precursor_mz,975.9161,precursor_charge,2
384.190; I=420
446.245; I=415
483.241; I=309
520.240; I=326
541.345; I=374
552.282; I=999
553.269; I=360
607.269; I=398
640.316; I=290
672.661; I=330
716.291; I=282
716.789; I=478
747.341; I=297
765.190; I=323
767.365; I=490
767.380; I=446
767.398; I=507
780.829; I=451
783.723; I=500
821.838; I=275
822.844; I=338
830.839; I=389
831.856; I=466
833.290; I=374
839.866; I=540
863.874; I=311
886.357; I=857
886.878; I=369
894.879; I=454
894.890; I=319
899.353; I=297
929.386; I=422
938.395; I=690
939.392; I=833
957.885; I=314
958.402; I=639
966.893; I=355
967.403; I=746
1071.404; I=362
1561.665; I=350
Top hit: APNTPASGANGDGSM[Oxidation]SQTQSG, 0.90
Modifications: oxidation on M15; Precursor error: +8.0 ppm; Intensity explained: 21%; Bond coverage: 5 of 20; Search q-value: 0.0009; Protein match: Protease 1 (P15636); Taxon: Achromobacter lyticus; Observed mass: 1949.818 Da; Peptide ends: one end was not made by the enzyme
Annotated peaks:
b(6) 552.282
parent-NH3 2+ 967.403
b(9) 767.365
b(4) 384.190
y(6) 607.269
parent-H2O 2+ 966.893
y(5) 520.240

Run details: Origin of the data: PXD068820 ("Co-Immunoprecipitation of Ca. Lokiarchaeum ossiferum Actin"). organism=Candidatus Lokiarchaeum ossiferum. Sample details: material: formaldehyde-crosslinked cell lysate; treatment: IgG beads (control); extract: immunoprecipitation, on-bead digest. The peptides come from proteins digested with trypsin. MS used: timsTOF HT.